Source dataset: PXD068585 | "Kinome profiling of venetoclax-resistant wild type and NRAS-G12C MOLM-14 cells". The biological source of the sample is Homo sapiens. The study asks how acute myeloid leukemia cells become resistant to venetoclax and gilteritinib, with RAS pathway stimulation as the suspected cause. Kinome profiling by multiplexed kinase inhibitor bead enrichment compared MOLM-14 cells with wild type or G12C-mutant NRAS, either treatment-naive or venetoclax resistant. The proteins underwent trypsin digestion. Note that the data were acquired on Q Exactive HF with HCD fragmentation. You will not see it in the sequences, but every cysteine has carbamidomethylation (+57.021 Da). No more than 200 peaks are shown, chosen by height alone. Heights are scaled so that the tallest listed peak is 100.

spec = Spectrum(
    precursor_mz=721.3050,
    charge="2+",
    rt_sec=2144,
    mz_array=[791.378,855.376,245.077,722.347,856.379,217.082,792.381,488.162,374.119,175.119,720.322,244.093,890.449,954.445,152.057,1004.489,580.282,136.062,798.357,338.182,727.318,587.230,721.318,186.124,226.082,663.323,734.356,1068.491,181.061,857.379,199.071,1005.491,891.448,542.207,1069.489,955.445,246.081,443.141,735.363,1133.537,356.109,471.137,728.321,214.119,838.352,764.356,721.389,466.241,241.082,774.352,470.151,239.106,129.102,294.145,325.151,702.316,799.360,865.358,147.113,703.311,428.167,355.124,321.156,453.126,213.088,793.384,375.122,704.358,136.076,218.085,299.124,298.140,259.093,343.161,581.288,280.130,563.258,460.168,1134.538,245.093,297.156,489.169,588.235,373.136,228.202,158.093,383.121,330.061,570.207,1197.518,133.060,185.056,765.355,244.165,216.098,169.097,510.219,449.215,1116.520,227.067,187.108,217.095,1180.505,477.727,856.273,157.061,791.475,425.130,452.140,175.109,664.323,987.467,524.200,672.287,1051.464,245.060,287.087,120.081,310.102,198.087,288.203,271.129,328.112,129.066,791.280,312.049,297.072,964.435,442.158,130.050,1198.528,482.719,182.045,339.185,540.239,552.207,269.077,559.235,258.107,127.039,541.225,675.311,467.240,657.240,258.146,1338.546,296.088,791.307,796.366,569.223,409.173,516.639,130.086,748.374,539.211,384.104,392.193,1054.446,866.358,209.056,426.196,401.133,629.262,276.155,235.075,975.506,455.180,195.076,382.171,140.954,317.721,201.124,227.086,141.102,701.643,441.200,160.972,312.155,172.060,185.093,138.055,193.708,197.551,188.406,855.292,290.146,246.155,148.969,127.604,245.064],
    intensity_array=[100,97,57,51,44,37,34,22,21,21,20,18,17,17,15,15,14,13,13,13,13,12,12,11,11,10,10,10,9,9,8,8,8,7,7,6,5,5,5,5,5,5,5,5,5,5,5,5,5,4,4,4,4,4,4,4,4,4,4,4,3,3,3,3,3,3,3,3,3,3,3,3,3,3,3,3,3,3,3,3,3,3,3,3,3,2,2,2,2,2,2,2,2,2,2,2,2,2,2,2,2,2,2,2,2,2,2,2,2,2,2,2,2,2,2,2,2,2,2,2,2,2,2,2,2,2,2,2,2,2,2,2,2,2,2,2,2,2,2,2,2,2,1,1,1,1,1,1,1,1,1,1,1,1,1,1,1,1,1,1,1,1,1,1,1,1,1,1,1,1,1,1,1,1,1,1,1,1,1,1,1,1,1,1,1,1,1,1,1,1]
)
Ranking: {"DEENVGAM(+15.99)NQYR": 0.99}
Modified residues: oxidation on M8; Monoisotopic mass: 1440.5940 Da; Precursor error: +1.0 ppm; Bonds covered: 10 of 11; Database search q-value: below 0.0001; Organism: Homo sapiens; Neutral mass: 1440.595 Da; Residues the ladder does not order: D1-E2
Marked peaks:
- 129.066: int. GA
- 136.076: Y immonium
- 158.093: y1-NH3+
- 175.119: y1+
- 186.124: int. NV-CO
- 214.119: int. NV
- 216.098: int. EN-CO
- 217.082: a2+
- 218.085: a2+ isotope
- 226.082: int. EN-H2O
- 227.067: b2-H2O+
- 227.086: int. EN-H2O isotope
- 241.082: int. EE-H2O
- 244.093: int. EN
- 245.077: b2+
- 246.081: b2+ isotope
- 259.093: int. EE
- 321.156: y2-NH3+
- 325.151: int. ENV-H2O
- 338.182: y2+
- 339.185: y2+ isotope
- 343.161: int. ENV
- 355.124: int. EEN-H2O
- 356.109: b3-H2O+
- 373.136: int. EEN
- 374.119: b3+
- 375.122: b3+ isotope
- 449.215: y3-NH3+
- 460.168: a4+
- 466.241: y3+
- 467.240: y3+ isotope
- 470.151: b4-H2O+
- 471.137: b4-NH3+
- 477.727: y8++
- 488.162: b4+
- 489.169: b4+ isotope
- 559.235: a5+
- 563.258: y4-NH3+
- 569.223: b5-H2O+
- 570.207: b5-NH3+
- 580.282: y4+
- 581.288: y4+ isotope
- 587.230: b5+
- 588.235: b5+ isotope
- 663.323: y5-CH4SO+
- 664.323: y5-CH4SO+ isotope
- 727.318: y5+
- 728.321: y5+ isotope
- 734.356: y6-CH4SO+
- 735.363: y6-CH4SO+ isotope
- 791.378: y7-CH4SO+
- 792.381: y7-CH4SO+ isotope
- 793.384: y7-CH4SO+ 2nd isotope
- 798.357: y6+
- 799.360: y6+ isotope
- 838.352: y7-NH3+
- 855.376: y7+
- 856.379: y7+ isotope
- 857.379: y7+ 2nd isotope
- 890.449: y8-CH4SO+
- 891.448: y8-CH4SO+ isotope
- 954.445: y8+
- 955.445: y8+ isotope
- 1004.489: y9-CH4SO+
- 1005.491: y9-CH4SO+ isotope
- 1051.464: y9-NH3+
- 1068.491: y9+
- 1069.489: y9+ isotope
- 1133.537: y10-CH4SO+
- 1134.538: y10-CH4SO+ isotope
- 1180.505: y10-NH3+